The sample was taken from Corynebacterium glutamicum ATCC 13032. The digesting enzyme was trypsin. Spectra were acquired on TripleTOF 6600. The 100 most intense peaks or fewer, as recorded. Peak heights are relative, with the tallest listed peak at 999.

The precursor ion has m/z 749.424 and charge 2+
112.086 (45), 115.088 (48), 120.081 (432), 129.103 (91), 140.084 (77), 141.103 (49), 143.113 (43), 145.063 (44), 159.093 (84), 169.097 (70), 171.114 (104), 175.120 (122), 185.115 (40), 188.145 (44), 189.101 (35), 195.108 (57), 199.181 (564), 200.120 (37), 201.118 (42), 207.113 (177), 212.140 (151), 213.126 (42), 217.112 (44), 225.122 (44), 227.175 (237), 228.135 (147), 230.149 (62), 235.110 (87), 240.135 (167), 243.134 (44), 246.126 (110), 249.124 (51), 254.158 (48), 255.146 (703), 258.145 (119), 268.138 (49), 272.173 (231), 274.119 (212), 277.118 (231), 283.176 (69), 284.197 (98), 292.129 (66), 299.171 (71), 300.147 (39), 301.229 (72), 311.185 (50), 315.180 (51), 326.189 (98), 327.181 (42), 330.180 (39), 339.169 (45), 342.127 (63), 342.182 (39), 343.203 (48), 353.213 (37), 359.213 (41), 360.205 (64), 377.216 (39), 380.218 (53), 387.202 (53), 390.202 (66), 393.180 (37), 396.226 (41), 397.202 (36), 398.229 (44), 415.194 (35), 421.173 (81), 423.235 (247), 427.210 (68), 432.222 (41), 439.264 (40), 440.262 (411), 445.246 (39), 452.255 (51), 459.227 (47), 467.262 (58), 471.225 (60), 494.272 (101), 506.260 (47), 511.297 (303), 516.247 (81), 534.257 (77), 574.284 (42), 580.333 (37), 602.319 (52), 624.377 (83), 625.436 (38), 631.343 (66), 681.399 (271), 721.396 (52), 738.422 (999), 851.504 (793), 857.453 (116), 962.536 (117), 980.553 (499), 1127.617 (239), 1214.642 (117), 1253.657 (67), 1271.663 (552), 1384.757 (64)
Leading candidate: LLGSFELGGIAPAPR
Confidence: 99%
Calculated monoisotopic mass: 1496.8351 Da; Matched intensity: 72%; From protein: Chaperone protein DnaK (dnaK, Q8NLY6); Precursor neutral mass: 1496.833 Da; Order not fixed by the main ion series: none
Fragment matches: 112.086 = immonium R-NH3, 120.081 = immonium F, 141.103 = int AP-CO, 169.097 = int AP, 171.114 = int LG, 175.120 = y1+, 199.181 = a2+, 225.122 = int EL-H2O, 227.175 = b2+, 228.135 = int LGG, 240.135 = int APA, 243.134 = int EL, 249.124 = int FE-CO, 255.146 = y2-NH3+, 258.145 = int LGS, 272.173 = y2+, 274.119 = int GSF-H2O, 277.118 = int FE, 284.197 = b3+, 292.129 = int GSF, 299.171 = int GGIA, 343.203 = y3+, 353.213 = b4-H2O+, 390.202 = int FEL, 421.173 = int GSFE, 423.235 = y4-NH3+, 440.262 = y4+, 494.272 = y5-NH3+, 511.297 = y5+, 624.377 = y6+, 681.399 = y7+, 721.396 = y8-NH3+, 738.422 = y8+, 851.504 = y9+, 962.536 = y10-H2O+, 980.553 = y10+, 1127.617 = y11+, 1214.642 = y12+, 1253.657 = y13-H2O+, 1271.663 = y13+, 1384.757 = y14+